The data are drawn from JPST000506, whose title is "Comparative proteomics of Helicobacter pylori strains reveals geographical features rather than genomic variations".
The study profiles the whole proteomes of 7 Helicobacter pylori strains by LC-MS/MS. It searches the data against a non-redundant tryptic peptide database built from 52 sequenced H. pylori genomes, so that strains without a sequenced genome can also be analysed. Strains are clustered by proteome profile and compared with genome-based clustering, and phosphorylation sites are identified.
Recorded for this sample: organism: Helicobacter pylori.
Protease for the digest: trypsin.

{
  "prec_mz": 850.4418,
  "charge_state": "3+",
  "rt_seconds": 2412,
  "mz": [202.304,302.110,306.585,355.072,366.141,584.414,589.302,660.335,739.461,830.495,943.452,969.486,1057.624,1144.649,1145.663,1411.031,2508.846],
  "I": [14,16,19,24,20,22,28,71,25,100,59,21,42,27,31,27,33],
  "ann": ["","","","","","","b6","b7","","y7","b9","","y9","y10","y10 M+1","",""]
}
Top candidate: APTGYVAPWWEFSNITNELLLK (90%)
Molecular formula: C122H177N27O33; Theoretical neutral mass: 2548.3002 Da; Precursor mass error: +1.3 ppm; Explained intensity: 62%; Protein match: Peptidoglycan deacetylase (pgdA, O25080); Protein positions: 119-140; Protein's organism: Helicobacter pylori; Measured neutral mass: 2548.304 Da